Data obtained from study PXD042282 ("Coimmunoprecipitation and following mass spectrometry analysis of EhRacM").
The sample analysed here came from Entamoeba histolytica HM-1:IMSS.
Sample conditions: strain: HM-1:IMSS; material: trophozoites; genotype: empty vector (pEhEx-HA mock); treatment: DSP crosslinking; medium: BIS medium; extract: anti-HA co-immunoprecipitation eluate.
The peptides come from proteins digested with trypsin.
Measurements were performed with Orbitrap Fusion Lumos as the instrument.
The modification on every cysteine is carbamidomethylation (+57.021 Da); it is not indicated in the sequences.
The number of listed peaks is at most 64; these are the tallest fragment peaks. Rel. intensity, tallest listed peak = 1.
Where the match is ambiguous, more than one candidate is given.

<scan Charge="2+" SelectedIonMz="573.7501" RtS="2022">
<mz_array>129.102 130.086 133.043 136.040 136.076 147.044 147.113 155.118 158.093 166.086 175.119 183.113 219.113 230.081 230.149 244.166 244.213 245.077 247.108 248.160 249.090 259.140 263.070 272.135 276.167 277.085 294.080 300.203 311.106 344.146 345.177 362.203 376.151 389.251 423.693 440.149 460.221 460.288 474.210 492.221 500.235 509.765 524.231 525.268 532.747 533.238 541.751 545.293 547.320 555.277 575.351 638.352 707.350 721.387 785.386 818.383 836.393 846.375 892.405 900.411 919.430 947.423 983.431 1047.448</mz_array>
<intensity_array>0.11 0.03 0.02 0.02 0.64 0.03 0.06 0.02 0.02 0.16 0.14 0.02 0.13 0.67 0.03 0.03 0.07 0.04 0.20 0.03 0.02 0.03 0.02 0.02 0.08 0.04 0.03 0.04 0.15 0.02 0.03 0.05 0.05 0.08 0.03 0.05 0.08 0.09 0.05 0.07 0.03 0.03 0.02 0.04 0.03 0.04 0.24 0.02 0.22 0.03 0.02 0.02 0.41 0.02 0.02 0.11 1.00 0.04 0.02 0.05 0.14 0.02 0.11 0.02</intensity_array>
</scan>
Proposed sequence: YM(ox)ECSALTR 0.99
PTMs: oxidation on M2
Calculated monoisotopic mass: 1145.4845 Da
Mass error: +1.0 ppm
Cleavages seen: 8 of 8
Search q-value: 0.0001
Observed mass: 1145.486 Da
Peak annotations: [(133.043, "immonium C(cam)"), (136.076, "immonium Y"), (158.093, "y1-NH3"), (175.119, "y1"), (247.108, "b2-CH4SO"), (249.090, "int. M(ox)E-CO"), (259.140, "y2-NH3"), (276.167, "y2"), (277.085, "int. M(ox)E"), (311.106, "b2"), (345.177, "y6-H2O++"), (376.151, "b3-CH4SO"), (389.251, "y3"), (440.149, "b3"), (460.221, "y8-CH4SO++"), (460.288, "y4"), (492.221, "y8++"), (541.751, "precursor-CH4SO++"), (547.320, "y5"), (707.350, "y6"), (818.383, "y7-H2O"), (836.393, "y7"), (919.430, "y8-CH4SO"), (983.431, "y8")]
Probably co-isolated: VM(ox)DM(ox)LYNTK, 2+, precursor 573.76. Ions: y1 147.113, y2 248.160, y3 362.203, y4 525.268, y5 638.352, y6 785.386, y7 900.411, y8 1047.448